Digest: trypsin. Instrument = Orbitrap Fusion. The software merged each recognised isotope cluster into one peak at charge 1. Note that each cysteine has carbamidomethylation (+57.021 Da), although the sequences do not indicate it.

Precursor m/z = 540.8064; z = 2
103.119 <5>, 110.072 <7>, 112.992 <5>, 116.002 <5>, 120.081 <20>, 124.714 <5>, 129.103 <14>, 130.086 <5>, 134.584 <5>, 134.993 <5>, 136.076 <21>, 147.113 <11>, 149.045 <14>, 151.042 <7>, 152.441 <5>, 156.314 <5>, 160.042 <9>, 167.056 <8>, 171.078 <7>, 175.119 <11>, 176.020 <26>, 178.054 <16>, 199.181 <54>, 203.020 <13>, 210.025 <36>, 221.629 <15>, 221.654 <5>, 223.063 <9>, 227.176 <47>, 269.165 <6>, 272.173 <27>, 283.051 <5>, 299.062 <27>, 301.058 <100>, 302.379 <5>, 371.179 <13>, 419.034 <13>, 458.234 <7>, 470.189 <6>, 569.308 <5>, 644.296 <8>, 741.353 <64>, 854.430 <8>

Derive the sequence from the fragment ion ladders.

Precursor m/z 540.8064, charge 2+, neutral mass 1079.598 Da.

y series, C-terminal residue first, counted from water plus a proton (19.018):
y1 175.119: +156.101 = R
y2 272.173: +97.054 = P
y(n) 458.234: +186.061 = possibly W, or A + D, or E + G
y(n) 644.296: +186.062 = possibly W, or A + D, or E + G
y(n) 741.353: +97.057 = P
y(n) 854.430: +113.077 = L/I
Intact peptide (MH+) less the final y ion: 226.18 = a mass that would fit L/I + L/I

Sequence with mass gaps: (226.18 Da)LP(186.062 Da)(186.061 Da)PR. L = Leu or Ile.

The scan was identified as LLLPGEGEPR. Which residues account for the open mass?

Gap 226.18 -> LL (226.168)
Gap 186.062 -> GE (186.064)
Gap 186.061 -> GE (186.064)
Total: 1079.598 Da calculated, 1079.598 Da from the precursor.

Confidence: 0.99
Matched peaks: 175.119 -> y1, 272.173 -> y2, 458.234 -> y4, 644.296 -> y6, 741.353 -> y7, 371.179 -> y7²⁺, 854.430 -> y8, 227.176 -> b2, 199.181 -> a2, 470.189 -> PGEGE internal